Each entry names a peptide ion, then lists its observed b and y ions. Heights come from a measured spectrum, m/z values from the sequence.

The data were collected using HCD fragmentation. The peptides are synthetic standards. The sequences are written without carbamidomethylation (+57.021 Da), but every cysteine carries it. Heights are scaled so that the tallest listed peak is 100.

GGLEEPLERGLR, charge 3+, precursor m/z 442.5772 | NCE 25
    115.050 1.8 [b2]
    175.119 1.0 [y1]
    228.134 6.2 [b3]
    251.166 1.0 [y4 2+]
    315.688 1.2 [y5 2+]
    357.177 1.3 [b4]
    372.230 0.6 [y6 2+]
    420.756 29.4 [y7 2+]
    485.277 40.1 [y8 2+]
    486.219 0.4 [b5]
    549.799 100.0 [y9 2+]
    606.341 13.5 [y10 2+]

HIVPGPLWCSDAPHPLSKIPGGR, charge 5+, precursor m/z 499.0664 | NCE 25
    193.611 15.5 [y4 2+]
    250.153 3.8 [y5 2+]
    251.150 6.7 [b2]
    289.162 2.1 [y3]
    301.176 25.1 [b6 2+]
    308.859 1.4 [y9 3+]
    350.219 19.7 [b3]
    357.716 4.3 [y7 2+]
    357.719 4.3 [b7 2+]
    386.215 38.5 [y4]
    386.896 1.7 [y11 3+]
    410.575 6.2 [y12 3+]
    448.918 2.5 [y13 3+]
    450.758 8.7 [b8 2+]
    462.785 16.6 [y9 2+]
    477.928 21.7 [y14 3+]
    504.293 100.0 [b5]
    531.272 52.1 [y15 3+]
    579.841 17.8 [y11 2+]
    593.298 38.6 [y16 3+]
    593.300 38.6 [b16 3+]
    615.359 14.0 [y12 2+]
    630.993 5.2 [y17 3+]
    672.873 14.4 [y13 2+]
    714.426 49.7 [y7]
    714.430 49.7 [b7]
    716.389 32.0 [y14 2+]
    796.404 20.3 [y15 2+]
    900.509 3.5 [b8]
    924.562 5.3 [y9]

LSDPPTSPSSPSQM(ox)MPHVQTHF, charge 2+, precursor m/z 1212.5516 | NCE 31
    303.145 10.8 [y2]
    316.150 4.0 [b3]
    404.193 4.3 [y3]
    413.203 6.8 [b4]
    532.251 12.3 [y4]
    611.304 3.7 [b6]
    631.320 7.8 [y5]
    698.336 37.3 [b7]
    863.887 7.9 [y15 2+]
    865.432 29.3 [y7]
    907.403 6.3 [y16 2+]
    957.927 4.3 [y17 2+]
    969.452 8.2 [b10]
    996.472 7.9 [y8]
    1006.454 4.7 [y18 2+]
    1054.980 100.0 [y19 2+]
    1143.507 4.1 [y9]
    1455.651 11.7 [y12]
    1542.683 6.1 [y13]
    1726.768 24.0 [y15]
    1813.800 4.9 [y16]

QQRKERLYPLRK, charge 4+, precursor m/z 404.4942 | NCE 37
    147.113 24.2 [y1]
    257.179 11.5 [y4 2+]
    303.214 26.9 [y2]
    413.736 9.5 [b6 2+]
    416.298 51.9 [y3]
    513.351 100.0 [y4]
    537.825 21.8 [y8 2+]
    656.878 9.9 [b10 2+]
    670.363 12.7 [b5]
    676.414 12.1 [y5]
    789.498 7.6 [y6]

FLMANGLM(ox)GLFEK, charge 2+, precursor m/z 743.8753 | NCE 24
    147.113 8.7 [y1]
    261.160 100.0 [b2]
    276.155 10.1 [y2]
    392.200 35.4 [b3]
    423.224 28.1 [y3]
    463.237 14.6 [b4]
    512.760 6.1 [y9 2+]
    536.308 3.7 [y4]
    548.279 3.7 [y10 2+]
    577.280 5.5 [b5]
    593.329 23.2 [y5]
    613.799 43.2 [y11 2+]
    634.302 2.5 [b6]
    670.341 8.2 [y12 2+]
    740.365 23.7 [y6]
    747.386 2.4 [b7]
    853.449 13.0 [y7]
    894.421 2.1 [b8]
    910.470 37.5 [y8]
    951.443 1.0 [b9]
    1024.513 50.8 [y9]
    1064.527 4.4 [b10]
    1095.550 53.3 [y10]
    1211.595 2.2 [b11]
    1226.591 56.2 [y11]
    1339.675 1.5 [y12]
    1340.638 3.1 [b12]

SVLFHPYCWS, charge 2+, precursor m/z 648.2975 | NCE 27
    106.050 5.6 [y1]
    187.108 34.6 [b2]
    292.129 24.0 [y2]
    300.192 10.4 [b3]
    447.260 1.4 [b4]
    452.160 6.8 [y3]
    502.737 7.7 [b8 2+]
    555.247 1.9 [y8 2+]
    584.319 22.4 [b5]
    595.776 3.1 [b9 2+]
    681.372 1.1 [b6]
    712.276 18.7 [y5]
    844.435 13.5 [b7]
    849.335 6.6 [y6]
    996.403 13.2 [y7]
    1004.466 100.0 [b8]
    1109.487 42.3 [y8]
    1190.545 7.4 [b9]

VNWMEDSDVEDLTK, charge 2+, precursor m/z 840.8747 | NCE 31
    147.113 45.4 [y1]
    214.119 83.6 [b2]
    248.160 18.9 [y2]
    361.245 21.3 [y3]
    400.198 62.1 [b3]
    476.271 27.5 [y4]
    605.314 26.6 [y5]
    704.383 20.9 [y6]
    819.409 23.2 [y7]
    906.441 40.8 [y8]
    1021.468 69.1 [y9]
    1150.511 100.0 [y10]
    1281.552 71.5 [y11]
    1467.631 17.5 [y12]